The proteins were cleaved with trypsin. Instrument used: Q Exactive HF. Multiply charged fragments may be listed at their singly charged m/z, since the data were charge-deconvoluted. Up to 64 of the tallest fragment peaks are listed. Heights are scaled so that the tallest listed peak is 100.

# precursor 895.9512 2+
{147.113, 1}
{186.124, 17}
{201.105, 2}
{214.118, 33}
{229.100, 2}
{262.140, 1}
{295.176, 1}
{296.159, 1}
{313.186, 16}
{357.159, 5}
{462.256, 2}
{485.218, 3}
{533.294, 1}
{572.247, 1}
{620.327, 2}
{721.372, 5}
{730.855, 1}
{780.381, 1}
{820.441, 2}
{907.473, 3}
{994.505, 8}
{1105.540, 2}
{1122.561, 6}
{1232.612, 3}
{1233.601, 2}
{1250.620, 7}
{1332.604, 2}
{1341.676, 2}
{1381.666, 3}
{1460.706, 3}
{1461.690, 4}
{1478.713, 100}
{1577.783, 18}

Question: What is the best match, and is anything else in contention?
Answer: NVVPMQQSSVTSASLDK
ID confidence: 0.99

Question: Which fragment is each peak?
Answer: 147.113 (y1 +K), 262.140 (y2 +D), 462.256 (y4 +SL), 533.294 (y5 +A), 620.327 (y6 +S), 721.372 (y7 +T), 820.441 (y8 +V), 907.473 (y9 +S), 994.505 (y10 +S), 1122.561 (y11 +Q), 1250.620 (y12 +Q), 1381.666 (y13 +M), 1478.713 (y14 +P), 1577.783 (y15 +V), 214.118 (b2 +NV), 313.186 (b3 +V), 1105.540 (y11-NH3), 1232.612 (y12-H2O), 1233.601 (y12-NH3), 1460.706 (y14-H2O), 1461.690 (y14-NH3), 730.855 (y14-H2O++), 295.176 (b3-H2O), 296.159 (b3-NH3), 186.124 (a2), 201.105 (int PM-CO), 229.100 (int PM), 357.159 (int PMQ), 485.218 (int PMQQ), 572.247 (int PMQQS)

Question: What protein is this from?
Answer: Uncharacterized protein AT4g11790 (At4g11790, Q9T0E6), residues 36 to 52; it is shared, with other genes numbering 2.